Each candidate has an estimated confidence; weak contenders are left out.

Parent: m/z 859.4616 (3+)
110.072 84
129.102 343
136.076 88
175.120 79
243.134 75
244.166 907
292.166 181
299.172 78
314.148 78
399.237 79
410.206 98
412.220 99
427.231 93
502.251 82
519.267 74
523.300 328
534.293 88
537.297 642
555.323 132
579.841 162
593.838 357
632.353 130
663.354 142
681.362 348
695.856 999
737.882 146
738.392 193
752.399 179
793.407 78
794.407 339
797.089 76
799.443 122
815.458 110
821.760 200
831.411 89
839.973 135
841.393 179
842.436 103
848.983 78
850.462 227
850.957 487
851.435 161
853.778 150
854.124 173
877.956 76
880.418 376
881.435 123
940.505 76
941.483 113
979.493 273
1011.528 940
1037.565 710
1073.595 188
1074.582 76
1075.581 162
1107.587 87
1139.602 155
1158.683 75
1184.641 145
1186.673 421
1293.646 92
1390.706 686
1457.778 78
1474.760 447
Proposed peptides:
* IGQGAKPGIGGHLPGEKVSAEVSMTR (prob. 90%)
Modified residues: none
Formula: C110H186N34O35S
Precursor mass error: +3.5 ppm
Bond coverage: 11 of 25
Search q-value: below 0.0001
From protein: Archaeal glutamate synthase [NADPH] (gltB, Q6M137)
Species: Methanococcus maripaludis
Neutral mass: 2575.363 Da
Ions assigned: y13++ = 695.86, y20++ = 1011.53, y13 = 1390.71, b12++ = 537.30, b13 = 1186.67, y8 = 880.42, b13++ = 593.84, y9 = 979.49, b12 = 1073.60, y14++ = 752.40, y21++ = 1075.58, y23++ = 1139.60, parent-NH3+++ = 853.78, b18-H2O++ = 839.97, b6 = 555.32, b17++ = 799.44, internal PGEK = 412.22, b5-NH3 = 410.21, b5 = 427.23, y12 = 1293.65, y10 = 1107.59, Imm-H = 110.07, a5 = 399.24, y1 = 175.12, internal GQGA = 314.15, b18++ = 848.98, b3 = 299.17, y17++ = 877.96, a13 = 1158.68, internal PGIGGH = 519.27

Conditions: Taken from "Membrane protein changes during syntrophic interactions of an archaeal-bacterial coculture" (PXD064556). The study covers Nitratidesulfovibrio vulgaris str. Hildenborough and Methanococcus maripaludis S2. Sample conditions: treatment: monoculture; material: whole cells; medium: CCMA medium, anaerobic, 37 °C; time: stationary phase. For digestion, trypsin was used. MS instrument: Orbitrap Exploris 480 | fragmentation: HCD.